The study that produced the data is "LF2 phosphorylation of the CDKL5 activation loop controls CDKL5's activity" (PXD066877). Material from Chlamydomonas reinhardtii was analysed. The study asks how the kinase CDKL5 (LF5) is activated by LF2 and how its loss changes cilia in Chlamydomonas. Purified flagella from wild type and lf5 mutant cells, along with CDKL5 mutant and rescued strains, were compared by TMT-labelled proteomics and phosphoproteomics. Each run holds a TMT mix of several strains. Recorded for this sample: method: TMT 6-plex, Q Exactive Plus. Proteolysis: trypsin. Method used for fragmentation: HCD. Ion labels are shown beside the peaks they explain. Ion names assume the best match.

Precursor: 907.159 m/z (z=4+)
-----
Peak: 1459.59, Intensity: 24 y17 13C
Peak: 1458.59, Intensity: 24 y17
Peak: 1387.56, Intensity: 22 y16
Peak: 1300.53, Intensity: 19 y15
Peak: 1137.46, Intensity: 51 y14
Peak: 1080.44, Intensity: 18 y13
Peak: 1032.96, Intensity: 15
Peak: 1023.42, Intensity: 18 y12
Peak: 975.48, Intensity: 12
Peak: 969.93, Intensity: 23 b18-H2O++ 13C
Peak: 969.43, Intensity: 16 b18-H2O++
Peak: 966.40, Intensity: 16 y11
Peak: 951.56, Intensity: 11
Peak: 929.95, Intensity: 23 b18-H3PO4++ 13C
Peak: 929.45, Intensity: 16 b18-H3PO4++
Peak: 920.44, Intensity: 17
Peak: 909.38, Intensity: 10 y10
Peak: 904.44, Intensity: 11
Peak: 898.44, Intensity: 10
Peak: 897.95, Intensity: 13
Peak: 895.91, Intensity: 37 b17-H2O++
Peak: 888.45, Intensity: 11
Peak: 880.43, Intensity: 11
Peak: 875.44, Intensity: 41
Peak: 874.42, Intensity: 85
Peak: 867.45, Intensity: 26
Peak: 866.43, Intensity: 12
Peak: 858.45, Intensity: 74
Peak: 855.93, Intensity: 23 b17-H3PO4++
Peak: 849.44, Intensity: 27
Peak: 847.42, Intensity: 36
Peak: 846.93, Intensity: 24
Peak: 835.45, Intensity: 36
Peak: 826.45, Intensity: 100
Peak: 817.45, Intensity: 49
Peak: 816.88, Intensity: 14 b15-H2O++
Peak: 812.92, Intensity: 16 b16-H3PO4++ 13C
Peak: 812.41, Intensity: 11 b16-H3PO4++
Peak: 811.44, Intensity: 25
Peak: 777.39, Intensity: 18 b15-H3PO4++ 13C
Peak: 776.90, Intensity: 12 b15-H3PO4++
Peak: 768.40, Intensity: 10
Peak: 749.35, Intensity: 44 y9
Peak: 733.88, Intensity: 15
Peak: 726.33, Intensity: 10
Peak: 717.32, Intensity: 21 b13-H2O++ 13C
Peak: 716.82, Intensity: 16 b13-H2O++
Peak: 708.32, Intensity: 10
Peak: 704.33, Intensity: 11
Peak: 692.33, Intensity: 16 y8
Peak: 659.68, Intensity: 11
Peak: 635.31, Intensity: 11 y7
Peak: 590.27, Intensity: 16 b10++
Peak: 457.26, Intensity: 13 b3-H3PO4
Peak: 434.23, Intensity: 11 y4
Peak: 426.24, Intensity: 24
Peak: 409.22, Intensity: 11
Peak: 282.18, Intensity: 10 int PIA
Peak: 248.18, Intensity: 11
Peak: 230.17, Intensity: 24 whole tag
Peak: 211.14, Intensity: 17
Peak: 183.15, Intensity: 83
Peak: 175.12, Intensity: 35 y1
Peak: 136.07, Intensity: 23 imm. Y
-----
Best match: (+229.16)-S(+79.97)ASGREAGPGPSSLSASM(+15.99)PIASYGGGGC(+57.02)GGGGSSTAR as its M+2 isotope
Estimated confidence: 0.30
Not ruled out: (+229.16)-SASGREAGPGPSS(+79.97)LSASM(+15.99)PIASYGGGGC(+57.02)GGGGSSTAR as its M+2 isotope [0.20]; (+229.16)-SASGREAGPGPSSLS(+79.97)ASM(+15.99)PIASYGGGGC(+57.02)GGGGSSTAR as its M+2 isotope [0.15]; (+229.16)-SASGREAGPGPS(+79.97)SLSASM(+15.99)PIASYGGGGC(+57.02)GGGGSSTAR as its M+2 isotope [0.15]; something else [0.20]
The peaks do not settle the modification site.